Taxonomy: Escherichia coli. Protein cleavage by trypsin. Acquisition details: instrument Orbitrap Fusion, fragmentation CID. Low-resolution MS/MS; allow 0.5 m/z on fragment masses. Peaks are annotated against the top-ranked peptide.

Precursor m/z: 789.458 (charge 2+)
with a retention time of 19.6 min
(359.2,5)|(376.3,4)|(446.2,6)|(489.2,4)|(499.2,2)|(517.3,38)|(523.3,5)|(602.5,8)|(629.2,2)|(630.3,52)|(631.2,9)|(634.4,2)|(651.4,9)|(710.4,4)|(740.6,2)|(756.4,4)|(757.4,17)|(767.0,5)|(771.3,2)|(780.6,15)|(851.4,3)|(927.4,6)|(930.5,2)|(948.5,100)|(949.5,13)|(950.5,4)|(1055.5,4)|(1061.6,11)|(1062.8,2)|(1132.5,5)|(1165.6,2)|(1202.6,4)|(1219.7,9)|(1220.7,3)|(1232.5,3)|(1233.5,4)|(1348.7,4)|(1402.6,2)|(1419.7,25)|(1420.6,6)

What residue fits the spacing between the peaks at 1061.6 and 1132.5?
The gap equals 70.9 and corresponds to alanine (A), which has a residue mass of 71.0.

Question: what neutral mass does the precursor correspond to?
With 1.00728 as the proton mass, (m/z − 1.00728) × 2 = 1576.901 Da.

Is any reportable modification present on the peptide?
Yes. Modification(s): a TMT 6/10/11-plex tag on the N-terminus and a TMT 6/10/11-plex tag on K10.

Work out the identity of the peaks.
mz,ion
948.5,y6
630.3,b4
517.3,b3
780.6,parent-H2O++
949.5,y6 isotope
1061.6,y7
1219.7,y9
631.2,b4 isotope
651.4,y3
927.4,b7
446.2,b2
523.3,y2
1132.5,y8
1202.6,b9
489.2,a3
376.3,y1
710.4,b5-NH3
1055.5,b8
1220.7,y9 isotope
851.4,y5
1062.8,y7 isotope
499.2,b3-H2O
930.5,y6-H2O
634.4,y3-NH3

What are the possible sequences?
(+229.16)-ESAIPAEQFK(+229.16) (prob. 99%)

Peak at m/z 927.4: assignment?
Ion: b7. m/z: 927.4. Corresponds to the first 7 residues (ESAIPAE), charge 1+.

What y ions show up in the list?
y1, y2, y3, y5, y6, y7, y8 and y9.